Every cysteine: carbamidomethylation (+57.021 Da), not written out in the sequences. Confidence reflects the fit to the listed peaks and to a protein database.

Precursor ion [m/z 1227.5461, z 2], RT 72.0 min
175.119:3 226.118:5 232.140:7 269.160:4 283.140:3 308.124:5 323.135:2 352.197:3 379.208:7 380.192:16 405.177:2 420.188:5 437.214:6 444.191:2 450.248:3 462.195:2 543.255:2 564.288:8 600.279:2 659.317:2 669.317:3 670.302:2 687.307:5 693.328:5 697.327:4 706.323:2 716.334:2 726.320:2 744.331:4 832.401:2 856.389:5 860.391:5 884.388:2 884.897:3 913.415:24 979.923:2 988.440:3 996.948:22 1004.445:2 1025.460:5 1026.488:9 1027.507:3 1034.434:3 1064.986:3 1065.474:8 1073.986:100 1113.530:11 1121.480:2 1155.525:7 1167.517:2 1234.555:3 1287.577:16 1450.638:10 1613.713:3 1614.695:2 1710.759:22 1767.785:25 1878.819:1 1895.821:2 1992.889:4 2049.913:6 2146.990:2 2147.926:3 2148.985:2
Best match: SGYPGPQGPYYCSIGYE[+14.0157]NAFGR
How sure: 99%
Modified residues: methylation on E17; Calculated mass: 2453.0746 Da; Mass error: +1.2 ppm; Share of listed intensity explained: 76%; Order not fixed by the main ion series: S1-G2, C12-E17
Peak annotations:
175.119 3 y1
226.118 5 int(PQ)
232.140 7 y2
269.160 4 ?
283.140 3 int(GPQ)
308.124 5 b3
323.135 2 ?
352.197 3 ?
379.208 7 y3
380.192 16 int(PGPQ)
405.177 2 b4
420.188 5 ?
437.214 6 int(PGPQG)
444.191 2 b5-H2O
450.248 3 y4
462.195 2 b5
543.255 2 int(PQGPY)
564.288 8 y5
600.279 2 ?
659.317 2 a7
669.317 3 ?
670.302 2 ?
687.307 5 b7
693.328 5 ?
697.327 4 ?
706.323 2 int(PQGPYY)
716.334 2 a8
726.320 2 b8-H2O
744.331 4 b8
832.401 2 ?
856.389 5 ?
860.391 5 ?
884.388 2 y15²⁺
884.897 3 y15²⁺ iso1
913.415 24 ?
979.923 2 ?
988.440 3 y17-NH3²⁺
996.948 22 y17²⁺
1004.445 2 b10
1025.460 5 y18²⁺
1026.488 9 ?
1027.507 3 ?
1034.434 3 ?
1064.986 3 y19-H2O²⁺
1065.474 8 y19-NH3²⁺
1073.986 100 y19²⁺
1113.530 11 ?
1121.480 2 ?
1155.525 7 y20²⁺
1167.517 2 b11
1234.555 3 ?
1287.577 16 y11
1450.638 10 y12
1613.713 3 y13
1614.695 2 ?
1710.759 22 y14
1767.785 25 y15
1878.819 1 y16-NH3
1895.821 2 y16
1992.889 4 y17
2049.913 6 y18
2146.990 2 ?
2147.926 3 ?
2148.985 2 ?

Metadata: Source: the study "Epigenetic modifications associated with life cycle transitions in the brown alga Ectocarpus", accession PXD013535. Source organism: Ectocarpus siliculosus. Conditions of this sample: strain: Ec32; material: histones from isolated nuclei; extract: acid-extracted histones, SDS-PAGE gel band, protease digest. The peptides result from digestion with trypsin. Mass spectrometer Q Exactive HF-X, fragmentation HCD.